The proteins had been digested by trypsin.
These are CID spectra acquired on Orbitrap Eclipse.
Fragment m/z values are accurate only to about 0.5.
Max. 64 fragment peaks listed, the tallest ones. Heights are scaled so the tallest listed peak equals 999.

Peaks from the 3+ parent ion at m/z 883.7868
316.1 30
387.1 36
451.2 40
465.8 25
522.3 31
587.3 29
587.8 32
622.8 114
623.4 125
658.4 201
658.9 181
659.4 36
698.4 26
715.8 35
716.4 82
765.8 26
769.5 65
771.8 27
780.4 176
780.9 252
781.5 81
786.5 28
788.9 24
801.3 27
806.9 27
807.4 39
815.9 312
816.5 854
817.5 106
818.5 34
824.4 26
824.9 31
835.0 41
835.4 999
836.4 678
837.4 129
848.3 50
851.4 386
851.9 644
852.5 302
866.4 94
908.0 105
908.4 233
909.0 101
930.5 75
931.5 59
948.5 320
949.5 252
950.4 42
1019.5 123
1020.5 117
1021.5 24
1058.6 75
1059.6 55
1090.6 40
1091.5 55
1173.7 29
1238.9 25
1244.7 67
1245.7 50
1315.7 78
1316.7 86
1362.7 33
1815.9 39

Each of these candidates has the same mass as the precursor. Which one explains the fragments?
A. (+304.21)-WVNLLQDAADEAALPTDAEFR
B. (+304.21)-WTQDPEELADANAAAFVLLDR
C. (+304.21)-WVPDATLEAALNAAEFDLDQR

(+304.21)-WVNLLQDAADEAALPTDAEFR, listed as A. Matches among the b and y ions: 12 for A, 2 for B and 2 for C.

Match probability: 0.99
Assignments: 451.2 y3; 522.3 y4; 622.8 b8 2+; 658.4 b9 2+; 715.8 b10 2+; 780.9 b11 2+; 806.9 b12-H2O 2+; 815.9 b12 2+; 835.4 y7; 836.4 y7 iso1; 851.9 b13 2+; 908.0 b14 2+ or y17-H2O 2+; 948.5 y8; 1019.5 y9; 1058.6 b6; 1059.6 b6 iso1; 1090.6 y10; 1173.7 b7; 1244.7 b8; 1245.7 b8 iso1; 1315.7 b9; 1316.7 y12-H2O; 1815.9 y17-NH3